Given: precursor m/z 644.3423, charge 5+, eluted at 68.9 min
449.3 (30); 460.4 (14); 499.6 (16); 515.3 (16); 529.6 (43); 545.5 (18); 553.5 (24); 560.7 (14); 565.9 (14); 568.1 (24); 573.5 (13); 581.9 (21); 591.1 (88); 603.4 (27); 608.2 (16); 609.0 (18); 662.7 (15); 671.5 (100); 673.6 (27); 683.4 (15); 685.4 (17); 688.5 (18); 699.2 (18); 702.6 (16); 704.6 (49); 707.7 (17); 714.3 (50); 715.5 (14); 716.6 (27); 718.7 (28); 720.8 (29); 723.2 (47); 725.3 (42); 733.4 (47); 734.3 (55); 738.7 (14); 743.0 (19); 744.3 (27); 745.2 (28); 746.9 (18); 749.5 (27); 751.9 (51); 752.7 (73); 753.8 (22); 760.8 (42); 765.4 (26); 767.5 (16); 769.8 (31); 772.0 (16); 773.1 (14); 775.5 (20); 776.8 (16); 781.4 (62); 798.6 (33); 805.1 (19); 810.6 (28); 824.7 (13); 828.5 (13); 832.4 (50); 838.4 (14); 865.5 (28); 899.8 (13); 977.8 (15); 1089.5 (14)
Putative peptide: AAADPFDTSSGSVQLIAIKPSALPVVHPASDR
Match probability: 0.90
Other contenders: none close
Mods: none | Molecular formula: C142H229N39O46 | Precursor mass error: -0.9 ppm | Explained intensity: 22% | Bond coverage: 5 of 31 | Precursor neutral mass: 3216.675 Da | Order taken from the database: A1-S10, G11-S12, Q14-L15, I16-V25, V26-R32
Matched peaks: 781.4 = y7; 591.1 = y17^3; 671.5 = y19^3; 704.6 = y20^3; 752.7 = y22^3; 1089.5 = b12-18

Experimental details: The study's record names Mus musculus and Rattus norvegicus. Sample details: material: brain membrane fraction; treatment: affinity purification with anti-NRX1A; method: Orbitrap Elite, CID top10. The protease here was trypsin. How were the ions fragmented? By CID. Fragment tolerance: 0.5 m/z.